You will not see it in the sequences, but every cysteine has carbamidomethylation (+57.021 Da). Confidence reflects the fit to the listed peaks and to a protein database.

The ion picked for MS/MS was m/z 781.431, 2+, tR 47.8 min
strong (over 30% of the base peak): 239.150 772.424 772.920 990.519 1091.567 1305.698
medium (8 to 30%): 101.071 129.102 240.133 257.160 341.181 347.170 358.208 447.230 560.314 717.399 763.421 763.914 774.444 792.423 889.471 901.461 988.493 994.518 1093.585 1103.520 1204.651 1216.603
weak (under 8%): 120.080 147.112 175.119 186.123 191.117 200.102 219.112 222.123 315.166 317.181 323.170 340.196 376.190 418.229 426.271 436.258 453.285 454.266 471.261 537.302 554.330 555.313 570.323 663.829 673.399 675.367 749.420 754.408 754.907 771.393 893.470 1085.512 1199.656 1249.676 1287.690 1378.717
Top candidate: QKTLTTDTIIANSR
Reliability: 0.99
Modifications: none
Calculated mass: 1560.8471 Da
Explained intensity: 64%
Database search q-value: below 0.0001
Order taken from the database: T6-D7, T8-I9, N12-S13
Assigned peaks:
772.920	prec-NH3 2+
772.424	prec-H2O 2+
1305.698	y12
1091.567	y10
990.519	y9
239.150	b2-H2O
240.133	b2-NH3
1204.651	y11
101.071	a1
774.444	y7
447.230	y4
560.314	y5
358.208	b3
717.399	y13 2+
341.181	b3-NH3
257.160	b2
454.266	b4-NH3
1287.690	y12-H2O
453.285	b4-H2O
376.190	y3
555.313	b5-NH3
175.119	y1
340.196	b3-H2O
771.393	b7-NH3
554.330	b5-H2O

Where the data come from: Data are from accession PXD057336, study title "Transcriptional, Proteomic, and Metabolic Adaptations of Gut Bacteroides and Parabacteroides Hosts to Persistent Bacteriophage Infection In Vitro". Protease used: trypsin. The mass spectrometer used was Orbitrap Exploris 480, with HCD as the fragmentation method.